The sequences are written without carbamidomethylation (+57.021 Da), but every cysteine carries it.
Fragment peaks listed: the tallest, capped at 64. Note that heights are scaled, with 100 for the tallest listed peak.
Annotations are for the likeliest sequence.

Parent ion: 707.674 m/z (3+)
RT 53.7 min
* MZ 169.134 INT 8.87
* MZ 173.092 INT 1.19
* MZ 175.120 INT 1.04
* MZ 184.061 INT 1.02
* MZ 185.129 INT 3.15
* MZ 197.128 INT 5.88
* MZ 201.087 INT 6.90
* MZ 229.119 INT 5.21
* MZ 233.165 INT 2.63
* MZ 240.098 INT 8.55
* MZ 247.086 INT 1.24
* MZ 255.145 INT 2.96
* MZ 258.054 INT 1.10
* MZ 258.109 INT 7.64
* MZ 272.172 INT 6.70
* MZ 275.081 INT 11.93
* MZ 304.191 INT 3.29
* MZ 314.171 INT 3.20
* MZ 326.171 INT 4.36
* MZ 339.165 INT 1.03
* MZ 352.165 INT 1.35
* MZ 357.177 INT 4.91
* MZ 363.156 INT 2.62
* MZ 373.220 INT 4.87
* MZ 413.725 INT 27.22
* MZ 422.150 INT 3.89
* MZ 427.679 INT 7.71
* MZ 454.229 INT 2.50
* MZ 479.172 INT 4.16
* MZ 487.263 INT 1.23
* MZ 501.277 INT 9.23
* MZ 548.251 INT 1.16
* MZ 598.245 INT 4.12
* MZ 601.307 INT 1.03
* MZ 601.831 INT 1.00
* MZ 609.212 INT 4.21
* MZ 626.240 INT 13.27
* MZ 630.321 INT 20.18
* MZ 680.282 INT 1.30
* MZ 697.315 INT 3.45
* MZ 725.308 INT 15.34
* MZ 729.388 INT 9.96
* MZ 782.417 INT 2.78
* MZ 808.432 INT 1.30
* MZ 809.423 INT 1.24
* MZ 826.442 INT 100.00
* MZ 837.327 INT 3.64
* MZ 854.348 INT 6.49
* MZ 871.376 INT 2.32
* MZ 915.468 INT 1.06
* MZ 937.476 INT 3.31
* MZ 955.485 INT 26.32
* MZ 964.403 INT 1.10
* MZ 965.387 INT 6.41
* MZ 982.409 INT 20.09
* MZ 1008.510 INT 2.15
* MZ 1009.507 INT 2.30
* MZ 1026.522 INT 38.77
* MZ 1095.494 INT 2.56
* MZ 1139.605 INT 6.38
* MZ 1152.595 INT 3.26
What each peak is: 169.134 PV-CO internal | 173.092 AE-CO internal | 175.120 y1 | 185.129 IA internal | 197.128 PV internal | 201.087 AE internal | 229.119 VE internal | 240.098 EQ-H2O internal | 247.086 a2 | 255.145 y2-NH3 | 258.054 b2-NH3 | 258.109 EQ internal | 272.172 y2 | 275.081 b2 | 314.171 IAE internal | 326.171 EPV internal | 339.165 VEQ-H2O internal | 352.165 FGF internal | 357.177 VEQ internal | 373.220 y3 | 413.725 y7^2 | 422.150 b3 | 454.229 PVEQ internal | 479.172 b4 | 501.277 y4 | 598.245 a5 | 609.212 b5-NH3 | 626.240 b5 | 630.321 y5 | 697.315 a6 | 725.308 b6 | 729.388 y6 | 808.432 y7-H2O | 809.423 y7-NH3 | 826.442 y7 | 837.327 b7-NH3 | 854.348 b7 | 937.476 y8-H2O | 955.485 y8 | 964.403 b8-H2O | 965.387 b8-NH3 | 982.409 b8 | 1008.510 y9-H2O | 1009.507 y9-H2O isotope | 1026.522 y9 | 1095.494 b9 | 1139.605 y10
Potential peptides:
#1 NCFGFVEQIAEPVEQTPR (confident, 99%)
PTMs: only the fixed ones; Calculated monoisotopic mass: 2119.9997 Da; Intensity explained: 93%; Bond coverage: 16 of 17; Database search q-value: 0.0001; From protein: Sll0518 protein (sll0518, Q55466); Protein positions: 236-253; Organism: Synechocystis sp.; Measured neutral mass: 2120.000 Da; Residues the ladder does not order: N1-C2

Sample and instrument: Source organism: Synechocystis sp. PCC 6803 substr. GT-I. Experimental condition: strain: PCC 6803 substrain GT-I; material: cells; medium: BG-11; setting: turbidostat photobioreactor, artificial day-night light regime, 7% CO2. The protease here was trypsin. Fragment spectra were generated by HCD and measured on Q Exactive HF.